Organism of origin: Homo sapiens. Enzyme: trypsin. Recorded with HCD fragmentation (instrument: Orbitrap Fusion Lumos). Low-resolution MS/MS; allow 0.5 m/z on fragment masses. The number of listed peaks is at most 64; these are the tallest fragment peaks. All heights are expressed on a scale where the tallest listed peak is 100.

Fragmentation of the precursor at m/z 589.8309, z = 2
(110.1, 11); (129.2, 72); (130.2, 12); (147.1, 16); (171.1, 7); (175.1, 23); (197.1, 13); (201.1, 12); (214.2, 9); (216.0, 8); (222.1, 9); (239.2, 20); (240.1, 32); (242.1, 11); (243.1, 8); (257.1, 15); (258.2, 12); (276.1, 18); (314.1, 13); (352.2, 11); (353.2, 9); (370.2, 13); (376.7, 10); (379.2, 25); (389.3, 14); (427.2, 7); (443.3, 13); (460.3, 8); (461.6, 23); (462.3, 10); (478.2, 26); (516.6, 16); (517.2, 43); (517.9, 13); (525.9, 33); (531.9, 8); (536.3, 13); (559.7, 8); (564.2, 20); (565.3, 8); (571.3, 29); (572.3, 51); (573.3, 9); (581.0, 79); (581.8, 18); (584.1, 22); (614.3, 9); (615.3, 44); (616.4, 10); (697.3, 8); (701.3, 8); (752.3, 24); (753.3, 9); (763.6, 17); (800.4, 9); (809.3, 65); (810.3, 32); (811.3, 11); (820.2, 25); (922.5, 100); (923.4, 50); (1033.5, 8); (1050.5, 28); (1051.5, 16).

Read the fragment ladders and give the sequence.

The precursor at m/z 589.8309 with charge 2+ has a neutral mass of 1177.647 Da.

The y ladder begins at 19.018 (water plus a proton) and is read from the C-terminus:
y1 175.1: +156.1 = R
y3 379.2: +204.1 = maybe F + G, or G + M(+15.99); order not shown
y4 478.2: +99.0 = V
y5 615.3: +137.1 = H
y6 752.3: +137.0 = H
y7 809.3: +57.0 = G
y8 922.5: +113.2 = L/I
y9 1050.5: +128.0 = K/Q
MH+ - last y ion: 128.2 = K/Q

b ladder, read from the N-terminal end, beginning with a proton (1.007):
b2 257.1: +256.1 = a mass that would fit K/Q + K/Q
b3 370.2: +113.1 = L/I
b4 427.2: +57.0 = G
b5 564.2: +137.0 = H
b6 701.3: +137.1 = H
b7 800.4: +99.1 = V
From the last b ion up to MH+ less water: 360.2 = residues not identified by this step

Combined: (K/Q)(K/Q)LGHHV[gap 204.1]R. These steps give only the mass of each gap. Read L as L or I.

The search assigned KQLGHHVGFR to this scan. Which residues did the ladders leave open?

Gap 204.1 -> GF (204.090)
The peptide's calculated mass is 1177.647 Da.

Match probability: 0.99
Marked peaks: y1 = 175.1; y3 = 379.2; y4 = 478.2; y5 = 615.3; y6 = 752.3; y6^2 = 376.7; y7 = 809.3; y8 = 922.5; y9 = 1050.5; y9^2 = 525.9; b2 = 257.1; b3 = 370.2; b4 = 427.2; b5 = 564.2; b6 = 701.3; b7 = 800.4; y4-H2O = 460.3; y9-NH3 = 1033.5; b2-H2O = 239.2; b2-NH3 = 240.1; b3-H2O = 352.2; a5 = 536.3; prec-H2O^2 = 581.0; immonium H = 110.1; b5 M+1 = 565.3; y5 M+1 = 616.4; y6 M+1 = 753.3; y7 M+1 = 810.3; y8 M+1 = 923.4; y9 M+1 = 1051.5